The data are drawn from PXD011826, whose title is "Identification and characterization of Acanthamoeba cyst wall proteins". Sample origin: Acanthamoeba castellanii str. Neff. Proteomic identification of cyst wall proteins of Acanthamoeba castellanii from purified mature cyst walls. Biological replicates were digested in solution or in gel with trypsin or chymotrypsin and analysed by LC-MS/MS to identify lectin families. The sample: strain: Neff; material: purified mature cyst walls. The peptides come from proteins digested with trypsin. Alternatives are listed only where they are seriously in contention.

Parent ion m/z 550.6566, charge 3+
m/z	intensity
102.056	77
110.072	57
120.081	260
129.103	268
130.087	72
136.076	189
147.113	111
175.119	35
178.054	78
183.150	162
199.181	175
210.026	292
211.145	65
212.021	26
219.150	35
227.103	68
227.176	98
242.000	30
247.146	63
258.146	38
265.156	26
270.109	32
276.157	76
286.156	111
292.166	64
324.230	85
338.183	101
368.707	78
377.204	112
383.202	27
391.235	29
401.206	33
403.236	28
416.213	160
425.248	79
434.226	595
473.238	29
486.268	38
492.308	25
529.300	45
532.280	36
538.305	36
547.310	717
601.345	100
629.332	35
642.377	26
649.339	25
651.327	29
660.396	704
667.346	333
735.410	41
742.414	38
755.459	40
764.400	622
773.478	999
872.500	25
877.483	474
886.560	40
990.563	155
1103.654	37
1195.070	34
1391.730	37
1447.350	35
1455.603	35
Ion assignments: no ion series assigned
Candidates: unassigned
Measured neutral mass: 1648.948 Da